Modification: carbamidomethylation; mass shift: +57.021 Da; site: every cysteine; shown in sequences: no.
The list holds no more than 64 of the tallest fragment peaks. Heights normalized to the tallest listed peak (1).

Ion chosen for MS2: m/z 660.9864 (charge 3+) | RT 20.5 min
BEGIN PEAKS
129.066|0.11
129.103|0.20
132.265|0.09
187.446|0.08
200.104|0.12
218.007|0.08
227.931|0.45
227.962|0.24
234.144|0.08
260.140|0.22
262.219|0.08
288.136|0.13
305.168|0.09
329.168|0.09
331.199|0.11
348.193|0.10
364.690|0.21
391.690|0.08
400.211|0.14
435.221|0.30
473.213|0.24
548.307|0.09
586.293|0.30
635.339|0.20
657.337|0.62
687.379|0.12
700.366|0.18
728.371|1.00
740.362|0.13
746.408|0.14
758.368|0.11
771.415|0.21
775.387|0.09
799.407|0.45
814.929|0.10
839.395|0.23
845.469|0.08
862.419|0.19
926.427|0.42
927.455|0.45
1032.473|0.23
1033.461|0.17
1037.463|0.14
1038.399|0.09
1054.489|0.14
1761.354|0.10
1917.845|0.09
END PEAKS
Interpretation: NRSDIAAAQQSGM[Oxidation]SLSNSK 0.99
PTMs: oxidation on M13
Calculated monoisotopic mass: 1979.9331 Da
Mass error: +2.2 ppm
Backbone bonds with an ion: 14 of 18
Species: Mus musculus
Precursor neutral mass: 1979.937 Da
Annotation: y1-H2O+ 129.103, int. AQ 200.104, y2+ 234.144, b6++ 329.168, y3+ 348.193, b7++ 364.690, y7++ 391.690, b8++ 400.211, y4+ 435.221, b4+ 473.213, y5+ 548.307, b5+ 586.293, y6+ 635.339, b6+ 657.337, b7+ 728.371, a8+ 771.415, b8+ 799.407, y8+ 839.395, y9+ 926.427, b9+ 927.455, y10-NH3+ 1037.463, y10+ 1054.489

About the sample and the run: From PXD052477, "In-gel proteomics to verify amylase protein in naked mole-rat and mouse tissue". Organisms in this study: Mus musculus and Heterocephalus glaber. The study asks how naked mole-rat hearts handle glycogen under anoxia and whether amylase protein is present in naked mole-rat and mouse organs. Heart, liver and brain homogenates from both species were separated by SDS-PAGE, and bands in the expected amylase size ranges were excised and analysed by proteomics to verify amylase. Experimental condition: extract: in-gel tryptic digest. Digest: trypsin. Spectra from Orbitrap Exploris 480, fragmentation method HCD.